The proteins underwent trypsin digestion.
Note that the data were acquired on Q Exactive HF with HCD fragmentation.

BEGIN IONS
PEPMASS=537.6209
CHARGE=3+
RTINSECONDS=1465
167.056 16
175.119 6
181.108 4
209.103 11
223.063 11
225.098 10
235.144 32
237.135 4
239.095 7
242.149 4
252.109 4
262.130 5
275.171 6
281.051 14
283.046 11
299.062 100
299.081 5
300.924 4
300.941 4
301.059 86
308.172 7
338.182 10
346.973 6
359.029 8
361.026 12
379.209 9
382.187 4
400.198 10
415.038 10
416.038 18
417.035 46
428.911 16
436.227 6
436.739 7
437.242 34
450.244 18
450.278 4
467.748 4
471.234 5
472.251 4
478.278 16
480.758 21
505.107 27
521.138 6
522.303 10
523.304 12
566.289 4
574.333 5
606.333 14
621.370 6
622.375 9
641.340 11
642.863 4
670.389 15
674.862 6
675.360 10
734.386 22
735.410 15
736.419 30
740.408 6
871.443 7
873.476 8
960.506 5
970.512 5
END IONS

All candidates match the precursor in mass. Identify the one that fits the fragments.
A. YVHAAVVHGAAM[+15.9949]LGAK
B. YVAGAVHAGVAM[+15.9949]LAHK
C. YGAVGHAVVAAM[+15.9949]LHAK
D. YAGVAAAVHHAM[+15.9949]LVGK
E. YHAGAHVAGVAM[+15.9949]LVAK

Option A: YVHAAVVHGAAM[+15.9949]LGAK. Matched b and y ion counts: 12 for A, 2 for B, 3 for C, 0 for D and 0 for E.

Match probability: 99%
Fragment ions:
235.144  a2
734.386  y8
450.244  y14(3+)
670.389  y8-CH4SO
606.333  y6
641.340  b6
400.198  b3
871.443  y9
275.171  y3
740.408  b7
436.227  y9(2+)
674.862  y14(2+)
471.234  b4
970.512  y10
382.187  b3-H2O
642.863  y14-CH4SO(2+)
467.748  b9(2+)